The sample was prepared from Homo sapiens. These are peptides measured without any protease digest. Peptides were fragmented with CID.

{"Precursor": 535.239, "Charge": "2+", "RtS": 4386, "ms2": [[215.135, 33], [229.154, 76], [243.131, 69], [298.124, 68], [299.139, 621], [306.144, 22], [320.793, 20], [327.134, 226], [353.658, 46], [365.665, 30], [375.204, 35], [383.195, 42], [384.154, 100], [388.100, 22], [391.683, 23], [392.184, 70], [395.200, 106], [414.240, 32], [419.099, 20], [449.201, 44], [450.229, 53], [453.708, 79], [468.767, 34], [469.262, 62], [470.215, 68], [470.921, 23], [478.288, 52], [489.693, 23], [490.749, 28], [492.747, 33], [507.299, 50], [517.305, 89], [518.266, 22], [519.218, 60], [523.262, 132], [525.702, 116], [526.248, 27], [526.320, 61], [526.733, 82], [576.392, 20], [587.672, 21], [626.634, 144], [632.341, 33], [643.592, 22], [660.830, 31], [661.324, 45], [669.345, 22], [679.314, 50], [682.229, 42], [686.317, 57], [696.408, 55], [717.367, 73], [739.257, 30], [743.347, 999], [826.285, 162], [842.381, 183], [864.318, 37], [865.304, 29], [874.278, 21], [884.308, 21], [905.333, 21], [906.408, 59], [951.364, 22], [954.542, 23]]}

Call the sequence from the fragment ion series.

The precursor at m/z 535.239, charge 2+, has a neutral mass of 1068.463 Da.

y series, read from the C-terminus, starting from water plus a proton (19.018):
y ion 395.200: +376.182 = a stretch that the mass alone does not identify
y ion 523.262: +128.062 = Q
y ion 686.317: +163.055 = Y
y ion 743.347: +57.030 = G
y ion 906.408: +163.061 = Y
Last y ion to whole peptide (MH+): 163.06 = Y

The b series is read from the N-terminus and starts from a proton (1.007):
b2 327.134: +326.127 = possibly Y + Y
b3 384.154: +57.020 = G

Sequence with mass gaps: YYGYQ[376.182 Da].

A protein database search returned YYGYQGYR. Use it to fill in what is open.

376.182 Da is GYR, whose residues add up to 376.186.
Its calculated mass is 1068.466 Da, and the precursor gives 1068.463.

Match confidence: 98%
Annotated peaks: 299.139 -> a2 | 327.134 -> b2 | 384.154 -> b3 | 395.200 -> y3 | 453.708 -> y7^2 | 523.262 -> y4 | 686.317 -> y5 | 743.347 -> y6 | 906.408 -> y7